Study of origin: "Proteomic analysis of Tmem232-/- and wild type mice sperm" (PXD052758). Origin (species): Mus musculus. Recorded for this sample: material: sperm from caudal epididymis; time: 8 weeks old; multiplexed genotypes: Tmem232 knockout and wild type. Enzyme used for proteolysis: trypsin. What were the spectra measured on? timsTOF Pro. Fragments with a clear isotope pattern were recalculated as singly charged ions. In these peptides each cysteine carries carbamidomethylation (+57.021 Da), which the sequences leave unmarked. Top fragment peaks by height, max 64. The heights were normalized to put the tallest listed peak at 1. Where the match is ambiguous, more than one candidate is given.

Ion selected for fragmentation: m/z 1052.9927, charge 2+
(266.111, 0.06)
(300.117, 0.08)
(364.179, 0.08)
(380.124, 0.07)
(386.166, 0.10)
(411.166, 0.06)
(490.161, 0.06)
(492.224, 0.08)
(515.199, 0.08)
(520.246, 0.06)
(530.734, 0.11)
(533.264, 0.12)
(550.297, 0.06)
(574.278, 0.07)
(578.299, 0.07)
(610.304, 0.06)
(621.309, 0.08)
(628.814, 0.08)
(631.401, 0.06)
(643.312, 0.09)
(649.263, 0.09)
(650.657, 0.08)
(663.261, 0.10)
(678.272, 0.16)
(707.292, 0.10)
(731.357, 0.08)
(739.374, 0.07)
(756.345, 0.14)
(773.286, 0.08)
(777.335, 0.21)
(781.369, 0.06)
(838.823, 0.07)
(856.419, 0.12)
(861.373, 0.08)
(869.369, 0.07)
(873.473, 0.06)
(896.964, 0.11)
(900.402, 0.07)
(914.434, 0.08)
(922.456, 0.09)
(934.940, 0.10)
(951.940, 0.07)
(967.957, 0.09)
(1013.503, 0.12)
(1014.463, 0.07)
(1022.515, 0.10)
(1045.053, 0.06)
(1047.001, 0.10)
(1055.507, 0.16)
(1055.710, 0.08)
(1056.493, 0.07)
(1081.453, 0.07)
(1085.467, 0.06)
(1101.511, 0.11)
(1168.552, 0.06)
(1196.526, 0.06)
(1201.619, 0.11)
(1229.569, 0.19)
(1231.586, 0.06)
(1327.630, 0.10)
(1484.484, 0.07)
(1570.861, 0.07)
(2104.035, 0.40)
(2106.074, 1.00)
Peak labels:
386.166,b5
515.199,b6
678.272,b7
756.345,y6
777.335,b8
1013.503,y9
1229.569,y11
First choice: GEAGAEYVVESTGVFTTMEK (85%) / another sequence or form (15%)
Formula: C91H141N21O34S
Precursor error: +1.8 ppm
Share of listed intensity explained: 15%
Bond coverage: 7 of 19
Neutral mass: 2103.971 Da
Cleavage: one end was not made by the enzyme